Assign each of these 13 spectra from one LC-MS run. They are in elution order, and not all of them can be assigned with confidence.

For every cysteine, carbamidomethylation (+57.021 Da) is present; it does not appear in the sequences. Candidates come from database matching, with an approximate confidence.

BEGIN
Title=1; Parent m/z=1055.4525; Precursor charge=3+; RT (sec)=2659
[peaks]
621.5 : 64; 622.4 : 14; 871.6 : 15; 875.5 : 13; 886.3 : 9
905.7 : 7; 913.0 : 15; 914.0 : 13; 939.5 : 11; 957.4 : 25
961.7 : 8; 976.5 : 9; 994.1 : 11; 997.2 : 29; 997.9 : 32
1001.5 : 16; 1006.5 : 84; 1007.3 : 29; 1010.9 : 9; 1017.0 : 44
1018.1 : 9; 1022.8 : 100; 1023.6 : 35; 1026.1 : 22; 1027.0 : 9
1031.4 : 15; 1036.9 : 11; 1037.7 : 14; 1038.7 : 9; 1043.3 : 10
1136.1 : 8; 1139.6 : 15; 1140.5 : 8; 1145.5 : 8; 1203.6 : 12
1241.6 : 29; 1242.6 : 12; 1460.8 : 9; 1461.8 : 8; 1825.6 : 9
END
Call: LAEGEEEKPEEQENET(ph)PPATSSEAEQPK picked at isotope +1 (confidence 75%); alternatively LAEGEEEKPEEQEN(deam)ET(ph)PPATSSEAEQPK (confidence 10%)
The extra dalton could be deamidation or an isotope peak.
Labelled peaks (best match):
* 621.5 = b11²⁺ or y12²⁺
* 871.6 = b15²⁺
* 875.5 = y8
* 886.3 = b8
* 913.0 = b16-H3PO4²⁺ or y17-H3PO4²⁺
* 961.7 = b17-H3PO4²⁺
* 976.5 = y9
* 994.1 = y26³⁺
* 1001.5 = b17-H2O²⁺
* 1022.8 = p-H3PO4³⁺
* 1136.1 = b20-H2O²⁺
* 1139.6 = y20²⁺ or b21-H3PO4²⁺
* 1145.5 = b20²⁺
* 1203.6 = y21²⁺
* 1241.6 = y12 or b11
* 1460.8 = b26²⁺

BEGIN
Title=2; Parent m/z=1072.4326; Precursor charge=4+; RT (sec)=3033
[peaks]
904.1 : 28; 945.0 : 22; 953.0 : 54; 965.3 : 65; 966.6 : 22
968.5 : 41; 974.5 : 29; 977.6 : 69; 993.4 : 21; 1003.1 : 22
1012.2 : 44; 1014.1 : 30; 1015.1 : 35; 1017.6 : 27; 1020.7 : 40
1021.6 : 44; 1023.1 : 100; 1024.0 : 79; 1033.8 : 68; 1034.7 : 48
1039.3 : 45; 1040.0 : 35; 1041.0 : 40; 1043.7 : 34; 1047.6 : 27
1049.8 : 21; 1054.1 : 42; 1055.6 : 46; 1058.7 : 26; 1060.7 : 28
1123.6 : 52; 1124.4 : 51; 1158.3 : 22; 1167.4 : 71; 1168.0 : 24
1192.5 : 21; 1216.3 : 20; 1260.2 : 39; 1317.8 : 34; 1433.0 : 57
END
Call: HQPGQESTQQSDVTEDGESPEDPS(ph)GTEGQLS(ph)EEEKPEK picked at isotope +1 (confidence 25%); alternatively HQPGQESTQQSDVTEDGESPEDPSGT(ph)EGQLS(ph)EEEKPEK picked at isotope +1 (confidence 10%); alternatively HQPGQESTQQSDVTEDGESPEDPS(ph)GT(ph)EGQLSEEEKPEK picked at isotope +1 (confidence 10%); alternatively HQPGQESTQQSDVTEDGES(ph)PEDPSGTEGQLS(ph)EEEKPEK picked at isotope +1 (confidence 5%)
The fragments leave the site open.
Labelled peaks (best match):
* 977.6 = b18²⁺
* 993.4 = b9
* 1047.6 = p-H3PO4⁴⁺
* 1055.6 = y8
* 1060.7 = b20-H2O²⁺
* 1123.6 = y19²⁺
* 1167.4 = y20²⁺
* 1260.2 = y22²⁺
* 1317.8 = y23²⁺
* 1433.0 = y25²⁺ or y26-H3PO4²⁺

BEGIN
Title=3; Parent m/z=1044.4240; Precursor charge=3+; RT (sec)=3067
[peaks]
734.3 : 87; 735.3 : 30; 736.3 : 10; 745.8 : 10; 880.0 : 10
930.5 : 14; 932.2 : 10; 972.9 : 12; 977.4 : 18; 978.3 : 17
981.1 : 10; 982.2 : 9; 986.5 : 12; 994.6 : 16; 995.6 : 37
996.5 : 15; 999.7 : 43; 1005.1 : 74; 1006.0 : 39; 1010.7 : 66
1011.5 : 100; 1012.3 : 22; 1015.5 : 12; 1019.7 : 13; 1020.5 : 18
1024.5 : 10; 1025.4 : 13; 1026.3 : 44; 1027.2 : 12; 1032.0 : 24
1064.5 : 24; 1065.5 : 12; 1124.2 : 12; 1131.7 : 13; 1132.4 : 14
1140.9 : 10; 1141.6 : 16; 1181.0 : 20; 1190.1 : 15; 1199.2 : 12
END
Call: EDKS(ph)PSEESTTTTS(ph)PESISGSVPSSGSSGR picked at isotope +1 (confidence 35%); alternatively EDKSPS(ph)EESTTTTS(ph)PESISGSVPSSGSSGR picked at isotope +1 (confidence 10%); alternatively EDKSPSEES(ph)TTTTS(ph)PESISGSVPSSGSSGR picked at isotope +1 (confidence 5%)
The fragments leave the site open.
Labelled peaks (best match):
* 734.3 = y8
* 735.3 = y8 isotope
* 745.8 = y16²⁺
* 880.0 = y18²⁺
* 930.5 = y19²⁺
* 977.4 = y11 or b17²⁺
* 981.1 = y20²⁺
* 1011.5 = p-H3PO4³⁺
* 1064.5 = y12
* 1065.5 = y12 isotope

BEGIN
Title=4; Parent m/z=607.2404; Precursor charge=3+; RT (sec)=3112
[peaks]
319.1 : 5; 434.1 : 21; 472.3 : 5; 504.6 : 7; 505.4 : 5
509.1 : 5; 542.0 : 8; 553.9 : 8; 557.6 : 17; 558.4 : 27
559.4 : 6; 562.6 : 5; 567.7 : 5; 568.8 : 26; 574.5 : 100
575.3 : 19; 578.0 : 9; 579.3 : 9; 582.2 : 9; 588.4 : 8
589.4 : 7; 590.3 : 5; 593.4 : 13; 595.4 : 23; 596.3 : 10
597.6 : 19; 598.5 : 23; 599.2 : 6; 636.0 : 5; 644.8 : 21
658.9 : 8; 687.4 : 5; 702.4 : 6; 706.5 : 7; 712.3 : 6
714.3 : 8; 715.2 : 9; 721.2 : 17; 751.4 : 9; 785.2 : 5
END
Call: S(ph)RTASLTS(ph)AAS(ph)IDGSR (confidence 20%); alternatively S(ph)RTASLT(ph)SAAS(ph)IDGSR (confidence 10%); alternatively S(ph)RTAS(ph)LTSAAS(ph)IDGSR (confidence 10%); alternatively SRT(ph)ASLTS(ph)AAS(ph)IDGSR (confidence 10%)
The fragments leave the site open.
Labelled peaks (best match):
* 319.1 = y3
* 434.1 = y4
* 504.6 = b10-H3PO4²⁺
* 553.9 = b10²⁺ or y10-H2O²⁺
* 574.5 = p-H3PO4³⁺
* 588.4 = b11-H3PO4²⁺
* 644.8 = b12-H3PO4²⁺
* 687.4 = y7-H3PO4
* 702.4 = b13-H3PO4²⁺
* 714.3 = y6
* 751.4 = b13²⁺
* 785.2 = y7

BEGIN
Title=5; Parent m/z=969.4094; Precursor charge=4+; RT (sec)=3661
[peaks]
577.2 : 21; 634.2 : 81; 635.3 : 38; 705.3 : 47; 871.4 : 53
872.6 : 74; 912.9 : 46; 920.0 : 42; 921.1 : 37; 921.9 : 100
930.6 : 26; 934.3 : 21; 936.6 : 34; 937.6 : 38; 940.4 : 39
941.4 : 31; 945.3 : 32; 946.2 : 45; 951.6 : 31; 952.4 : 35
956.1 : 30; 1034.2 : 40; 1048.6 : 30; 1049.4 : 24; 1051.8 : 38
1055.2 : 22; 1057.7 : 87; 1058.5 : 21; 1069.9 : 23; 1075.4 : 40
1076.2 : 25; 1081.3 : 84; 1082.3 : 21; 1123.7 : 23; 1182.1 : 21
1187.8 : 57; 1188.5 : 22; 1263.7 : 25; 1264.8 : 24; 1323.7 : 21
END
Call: DAKPES(ph)PSEGN(deam)GVNSSENQNQEHAGPVEEAAGAMEAR (confidence 30%); alternatively DAKPES(ph)PSEGNGVNSSENQN(deam)QEHAGPVEEAAGAMEAR (confidence 15%); alternatively DAKPES(ph)PSEGNGVNSSENQNQEHAGPVEEAAGAMEAR picked at isotope +1 (confidence 10%); alternatively DAKPES(ph)PSEGNGVN(deam)SSENQNQEHAGPVEEAAGAMEAR (confidence 5%)
The extra dalton could be deamidation or an isotope peak.
Labelled peaks (best match):
* 577.2 = y5
* 634.2 = y6
* 635.3 = y6 isotope
* 705.3 = y7
* 934.3 = y18²⁺
* 945.3 = p-H3PO4⁴⁺
* 952.4 = y28³⁺
* 956.1 = b19-H3PO4²⁺
* 1034.2 = y10
* 1055.2 = y20²⁺
* 1057.7 = b30³⁺
* 1081.3 = b31³⁺
* 1187.8 = y34³⁺
* 1263.7 = y24²⁺

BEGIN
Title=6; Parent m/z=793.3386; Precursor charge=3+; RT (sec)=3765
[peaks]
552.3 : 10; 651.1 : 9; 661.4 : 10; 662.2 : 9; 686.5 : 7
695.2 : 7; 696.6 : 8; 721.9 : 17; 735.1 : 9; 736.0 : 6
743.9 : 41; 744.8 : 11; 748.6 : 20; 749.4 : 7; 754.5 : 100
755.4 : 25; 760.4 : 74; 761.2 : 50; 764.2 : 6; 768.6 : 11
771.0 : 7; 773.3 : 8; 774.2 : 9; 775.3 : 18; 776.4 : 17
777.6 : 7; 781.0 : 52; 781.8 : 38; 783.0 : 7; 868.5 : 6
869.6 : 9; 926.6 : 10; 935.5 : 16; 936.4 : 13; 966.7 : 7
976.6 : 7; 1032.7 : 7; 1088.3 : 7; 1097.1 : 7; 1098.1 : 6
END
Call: IAELEEERSQGS(ph)TSNSDWMK picked at isotope +1 (confidence 15%); alternatively IAELEEERSQGSTSNS(ph)DWMK picked at isotope +1 (confidence 15%); alternatively IAELEEERSQGSTS(ph)NSDWMK picked at isotope +1 (confidence 10%); alternatively IAELEEERSQGST(ph)SNSDWMK picked at isotope +1 (confidence 5%)
The fragments leave the site open.
Labelled peaks (best match):
* 651.1 = y16³⁺
* 760.4 = p-H3PO4³⁺
* 773.3 = y13-H2O²⁺
* 1032.7 = y17²⁺
* 1097.1 = y18²⁺

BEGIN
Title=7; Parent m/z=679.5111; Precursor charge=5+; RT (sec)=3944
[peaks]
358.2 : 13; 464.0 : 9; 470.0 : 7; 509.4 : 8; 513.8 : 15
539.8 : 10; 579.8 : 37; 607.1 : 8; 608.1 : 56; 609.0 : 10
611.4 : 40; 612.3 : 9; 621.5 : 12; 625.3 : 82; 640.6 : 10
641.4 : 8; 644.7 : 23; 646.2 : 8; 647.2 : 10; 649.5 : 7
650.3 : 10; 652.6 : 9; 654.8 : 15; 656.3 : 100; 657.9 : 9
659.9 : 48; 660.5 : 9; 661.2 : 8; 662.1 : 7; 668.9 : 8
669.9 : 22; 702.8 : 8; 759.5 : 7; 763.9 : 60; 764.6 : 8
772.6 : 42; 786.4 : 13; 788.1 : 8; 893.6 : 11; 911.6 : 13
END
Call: SSS(ph)PTSHWKPLAPDPSDDEHDPVDSISRPR picked at isotope +1 (confidence 40%); alternatively S(ph)SSPTSHWKPLAPDPSDDEHDPVDSISRPR picked at isotope +1 (confidence 10%); alternatively SSSPTS(ph)HWKPLAPDPSDDEHDPVDSISRPR picked at isotope +1 (confidence 10%); alternatively SS(ph)SPTSHWKPLAPDPSDDEHDPVDSISRPR picked at isotope +1 (confidence 10%)
The fragments leave the site open.
Labelled peaks (best match):
* 358.2 = y6²⁺
* 513.8 = y9²⁺
* 608.1 = y16³⁺
* 644.7 = b11²⁺
* 659.9 = p-H3PO4⁵⁺
* 772.6 = y21³⁺
* 893.6 = b24³⁺
* 911.6 = y16²⁺ or y8-H2O

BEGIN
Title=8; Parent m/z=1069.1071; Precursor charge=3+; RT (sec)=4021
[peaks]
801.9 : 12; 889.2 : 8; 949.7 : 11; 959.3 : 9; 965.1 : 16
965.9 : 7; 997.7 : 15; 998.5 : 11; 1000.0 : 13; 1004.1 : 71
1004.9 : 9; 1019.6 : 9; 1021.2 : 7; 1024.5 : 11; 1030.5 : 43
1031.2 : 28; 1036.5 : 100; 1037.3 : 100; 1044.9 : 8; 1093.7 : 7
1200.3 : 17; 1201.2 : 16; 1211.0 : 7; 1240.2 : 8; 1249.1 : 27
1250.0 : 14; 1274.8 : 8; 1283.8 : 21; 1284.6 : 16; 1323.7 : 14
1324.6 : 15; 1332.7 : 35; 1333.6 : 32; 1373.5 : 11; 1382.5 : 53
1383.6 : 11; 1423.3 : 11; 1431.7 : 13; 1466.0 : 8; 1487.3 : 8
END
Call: TLEVVS(ph)PSQSVTGS(ph)AGHTPYYQS(ph)PTDEK (confidence 55%); alternatively TLEVVS(ph)PSQSVTGS(ph)AGHT(ph)PYYQSPTDEK (confidence 5%); alternatively TLEVVS(ph)PSQSVTGSAGHTPYY(ph)QS(ph)PTDEK (confidence 5%); alternatively TLEVVS(ph)PSQSVTGS(ph)AGHTPYYQSPT(ph)DEK (confidence 5%)
The fragments leave the site open.
Labelled peaks (best match):
* 801.9 = y13²⁺
* 889.2 = y24-H3PO4³⁺
* 1000.0 = y17²⁺
* 1031.2 = b20-H3PO4²⁺
* 1036.5 = p-H3PO4³⁺
* 1200.3 = y22-H3PO4²⁺ or y21²⁺
* 1240.2 = y22-H2O²⁺
* 1249.1 = y22²⁺
* 1283.8 = y23-H3PO4²⁺
* 1323.7 = y23-H2O²⁺
* 1332.7 = y23²⁺
* 1382.5 = y24²⁺ or y25-H3PO4²⁺
* 1431.7 = y25²⁺
* 1466.0 = b26²⁺
* 1487.3 = y26-H2O²⁺

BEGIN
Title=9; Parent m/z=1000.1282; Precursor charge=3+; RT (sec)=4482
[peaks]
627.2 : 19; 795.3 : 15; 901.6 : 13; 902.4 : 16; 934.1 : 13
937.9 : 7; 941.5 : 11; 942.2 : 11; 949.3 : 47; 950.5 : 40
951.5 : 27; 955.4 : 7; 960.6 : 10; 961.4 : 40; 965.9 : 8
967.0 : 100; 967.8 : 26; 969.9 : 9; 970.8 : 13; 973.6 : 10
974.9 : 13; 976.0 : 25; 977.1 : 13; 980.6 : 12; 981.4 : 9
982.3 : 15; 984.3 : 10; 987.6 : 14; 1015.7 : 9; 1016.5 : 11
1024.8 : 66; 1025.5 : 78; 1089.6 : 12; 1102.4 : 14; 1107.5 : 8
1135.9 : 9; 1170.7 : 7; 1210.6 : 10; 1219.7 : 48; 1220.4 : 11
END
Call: EGYPLPYEPPATDGS(ph)PGPTPVPAPGPGSGR picked at isotope +1 (confidence 45%); alternatively EGYPLPYEPPATDGSPGPT(ph)PVPAPGPGSGR picked at isotope +1 (confidence 10%)
The fragments leave the site open.
Labelled peaks (best match):
* 627.2 = y7
* 795.3 = y9
* 949.3 = b8
* 955.4 = b19-H3PO4²⁺
* 967.0 = p-H3PO4³⁺
* 1024.8 = y22²⁺
* 1089.6 = y23²⁺
* 1170.7 = y25-H3PO4²⁺
* 1219.7 = y25²⁺

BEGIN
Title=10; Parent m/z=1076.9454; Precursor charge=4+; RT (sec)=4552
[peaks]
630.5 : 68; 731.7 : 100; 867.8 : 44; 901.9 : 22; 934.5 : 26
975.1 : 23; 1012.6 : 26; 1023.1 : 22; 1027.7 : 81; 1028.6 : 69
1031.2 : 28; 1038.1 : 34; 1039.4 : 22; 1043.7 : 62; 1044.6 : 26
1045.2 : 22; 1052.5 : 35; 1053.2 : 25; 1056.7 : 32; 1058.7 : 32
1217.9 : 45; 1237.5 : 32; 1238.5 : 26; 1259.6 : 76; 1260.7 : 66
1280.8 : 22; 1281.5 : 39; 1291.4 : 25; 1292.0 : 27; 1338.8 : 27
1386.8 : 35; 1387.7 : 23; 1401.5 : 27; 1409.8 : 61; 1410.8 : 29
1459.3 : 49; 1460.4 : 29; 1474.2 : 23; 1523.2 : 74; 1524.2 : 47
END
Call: YGTELNQGDMKPPS(ph)YDS(ph)DEGNETEVQPQQNSQLMWK picked at isotope +1 (confidence 15%); alternatively YGTELNQGDMKPPS(ph)YDSDEGNET(ph)EVQPQQNSQLMWK picked at isotope +1 (confidence 10%); alternatively YGTELNQGDMKPPSYDS(ph)DEGNET(ph)EVQPQQNSQLMWK picked at isotope +1 (confidence 5%)
The fragments leave the site open.
Labelled peaks (best match):
* 630.5 = y10²⁺
* 1031.2 = b18-H3PO4²⁺
* 1052.5 = p-H3PO4⁴⁺
* 1237.5 = b11
* 1238.5 = b11 isotope
* 1259.6 = y10
* 1260.7 = y10 isotope
* 1409.8 = b24²⁺
* 1459.3 = b25²⁺
* 1474.2 = b26-H3PO4²⁺
* 1523.2 = b26²⁺

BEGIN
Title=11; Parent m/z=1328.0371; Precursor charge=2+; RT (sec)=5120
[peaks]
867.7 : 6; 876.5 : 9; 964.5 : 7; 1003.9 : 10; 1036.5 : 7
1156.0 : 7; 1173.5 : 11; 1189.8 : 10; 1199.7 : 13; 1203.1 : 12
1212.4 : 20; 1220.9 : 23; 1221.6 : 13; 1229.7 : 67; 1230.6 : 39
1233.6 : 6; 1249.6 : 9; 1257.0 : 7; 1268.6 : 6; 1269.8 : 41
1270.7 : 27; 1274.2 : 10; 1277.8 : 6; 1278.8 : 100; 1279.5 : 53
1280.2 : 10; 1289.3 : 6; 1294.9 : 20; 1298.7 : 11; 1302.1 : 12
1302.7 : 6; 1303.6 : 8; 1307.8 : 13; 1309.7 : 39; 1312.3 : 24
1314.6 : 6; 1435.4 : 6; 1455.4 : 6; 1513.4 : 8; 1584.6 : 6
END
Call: TSALLFS(ph)S(ph)DEEDQWNIADSHTK picked at isotope +1 (confidence 15%); alternatively TS(ph)ALLFSS(ph)DEEDQWNIADSHTK picked at isotope +1 (confidence 10%); alternatively T(ph)SALLFSS(ph)DEEDQWNIADSHTK picked at isotope +1 (confidence 5%); alternatively TS(ph)ALLFS(ph)SDEEDQWNIADSHTK picked at isotope +1 (confidence 5%)
The fragments leave the site open.
Labelled peaks (best match):
* 1199.7 = y10
* 1233.6 = y20²⁺
* 1278.8 = p-H3PO4²⁺
* 1314.6 = y11
* 1455.4 = b12

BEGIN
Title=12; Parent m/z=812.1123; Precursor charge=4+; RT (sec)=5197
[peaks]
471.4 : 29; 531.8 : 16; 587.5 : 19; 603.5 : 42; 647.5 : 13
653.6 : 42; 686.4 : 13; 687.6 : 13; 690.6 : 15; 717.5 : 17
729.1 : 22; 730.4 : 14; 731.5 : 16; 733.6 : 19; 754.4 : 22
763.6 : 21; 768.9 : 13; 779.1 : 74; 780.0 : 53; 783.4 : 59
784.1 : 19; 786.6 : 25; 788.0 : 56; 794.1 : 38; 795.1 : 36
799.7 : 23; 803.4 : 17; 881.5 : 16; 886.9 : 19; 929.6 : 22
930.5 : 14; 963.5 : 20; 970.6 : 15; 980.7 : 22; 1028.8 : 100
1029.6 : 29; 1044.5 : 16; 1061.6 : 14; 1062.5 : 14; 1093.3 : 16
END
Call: DTSSNDIN(deam)GGVEPTPSTVST(ph)PS(ph)PSADLLGLR (confidence 25%)
Labelled peaks:
* 471.4 = y9²⁺
* 603.5 = y11²⁺
* 686.4 = y6
* 788.0 = p-H3PO4⁴⁺
* 886.9 = b18²⁺
* 929.6 = y17²⁺
* 1028.8 = y19²⁺
* 1061.6 = b11
* 1093.3 = y20²⁺

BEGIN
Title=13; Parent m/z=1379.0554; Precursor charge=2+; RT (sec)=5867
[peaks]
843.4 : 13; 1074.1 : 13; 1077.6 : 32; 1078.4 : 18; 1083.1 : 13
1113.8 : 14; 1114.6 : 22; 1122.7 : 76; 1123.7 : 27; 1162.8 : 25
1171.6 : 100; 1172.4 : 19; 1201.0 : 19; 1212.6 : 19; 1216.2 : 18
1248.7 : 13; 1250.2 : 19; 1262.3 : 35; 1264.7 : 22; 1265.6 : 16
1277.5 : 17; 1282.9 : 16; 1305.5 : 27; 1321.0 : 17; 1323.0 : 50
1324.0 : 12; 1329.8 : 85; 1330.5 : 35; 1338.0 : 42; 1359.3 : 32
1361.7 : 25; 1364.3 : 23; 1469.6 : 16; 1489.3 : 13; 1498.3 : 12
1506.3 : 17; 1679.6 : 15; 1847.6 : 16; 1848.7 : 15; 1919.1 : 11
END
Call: DLWPMVS(ph)PEDTQSLSFSEES(ph)PSK picked at isotope +1 (confidence 60%); alternatively DLWPMVS(ph)PEDTQSLSFSEESPS(ph)K picked at isotope +1 (confidence 15%); alternatively DLWPMVS(ph)PEDTQSLSFS(ph)EESPSK picked at isotope +1 (confidence 10%)
The fragments leave the site open.
Labelled peaks (best match):
* 843.4 = y7
* 1074.1 = y19-H3PO4²⁺
* 1077.6 = y9
* 1078.4 = y9 isotope
* 1122.7 = y19²⁺ or y20-H3PO4²⁺
* 1171.6 = y20²⁺
* 1250.2 = b10
* 1264.7 = y21²⁺
* 1277.5 = y11
* 1321.0 = y22²⁺
* 1329.8 = p-H3PO4²⁺
* 1506.3 = y13
* 1679.6 = b14
* 1847.6 = y16
* 1848.7 = y16 isotope

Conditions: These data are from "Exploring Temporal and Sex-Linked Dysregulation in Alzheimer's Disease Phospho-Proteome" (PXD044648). The analysed material came from Mus musculus. The sample: material: hippocampus; time: 9 months of age; extract: TiO2-enriched phosphopeptides. Protease used: trypsin. The measurements used LTQ Orbitrap Elite as the mass spectrometer and CID for fragmentation. Expect fragment mass errors of up to 0.5 m/z.